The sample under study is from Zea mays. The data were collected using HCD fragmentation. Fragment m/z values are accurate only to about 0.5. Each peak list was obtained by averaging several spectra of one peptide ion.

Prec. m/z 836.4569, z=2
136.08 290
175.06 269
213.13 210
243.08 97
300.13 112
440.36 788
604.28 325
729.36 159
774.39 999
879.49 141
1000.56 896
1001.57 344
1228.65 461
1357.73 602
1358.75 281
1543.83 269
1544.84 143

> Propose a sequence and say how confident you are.
KWEEVLLGLGVEGSR
Reliability: confident

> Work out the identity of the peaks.
175.06 → y1
604.28 → y6
774.39 → y8
1000.56 → y10
1228.65 → y12
1357.73 → y13
1543.83 → y14
1001.57 → y10+i
1358.75 → y13+i
1544.84 → y14+i

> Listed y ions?
y1, y6, y8, y10, y12, y13 and y14.

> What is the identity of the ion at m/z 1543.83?
The m/z 1543.83 peak is y14, meaning the last 14 residues (WEEVLLGLGVEGSR), charge 1+.